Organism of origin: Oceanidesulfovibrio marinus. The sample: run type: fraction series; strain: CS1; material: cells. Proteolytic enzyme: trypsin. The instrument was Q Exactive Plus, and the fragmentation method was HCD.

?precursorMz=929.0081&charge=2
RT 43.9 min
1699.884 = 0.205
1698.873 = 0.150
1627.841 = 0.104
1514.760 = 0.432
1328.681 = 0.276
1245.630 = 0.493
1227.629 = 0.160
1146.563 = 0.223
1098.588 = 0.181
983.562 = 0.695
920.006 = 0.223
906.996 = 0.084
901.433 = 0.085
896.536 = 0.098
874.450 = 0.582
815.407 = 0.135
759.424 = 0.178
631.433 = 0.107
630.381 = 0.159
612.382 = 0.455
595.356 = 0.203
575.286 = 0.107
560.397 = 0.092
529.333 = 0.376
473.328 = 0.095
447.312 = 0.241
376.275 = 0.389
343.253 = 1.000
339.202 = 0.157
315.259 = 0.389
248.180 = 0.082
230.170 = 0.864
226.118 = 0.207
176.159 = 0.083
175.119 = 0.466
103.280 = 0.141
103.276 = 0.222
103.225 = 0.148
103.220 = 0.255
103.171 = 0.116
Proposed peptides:
#1 (tmt)-LWTEDSGGAVPQIVR | 99%
Mods: a TMT 6/10/11-plex tag on the N-terminus
Chemical formula: C80[13C]4H134N21[15N]O25
Matched intensity: 73%
Backbone bonds with an ion: 9 of 14
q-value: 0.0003
Organism: Oceanidesulfovibrio marinus
Precursor neutral mass: 1856.002 Da
Residues whose order the peaks leave open: G7-A9, P11-V14
Peak assignments: y1 175.119, y5 612.382, y9 896.536, y10 983.562, y11 1098.588, y12 1227.629, y13 1328.681, y14 1514.760, b1 343.253, b2 529.333, b3 630.381, b4 759.424, b5 874.450, b9 1146.563, b10 1245.630, y5-NH3 595.356, a1 315.259, precursor-H2O²⁺ 920.006, int(PQ) 226.118, int(PQI) 339.202, tag ion 230.170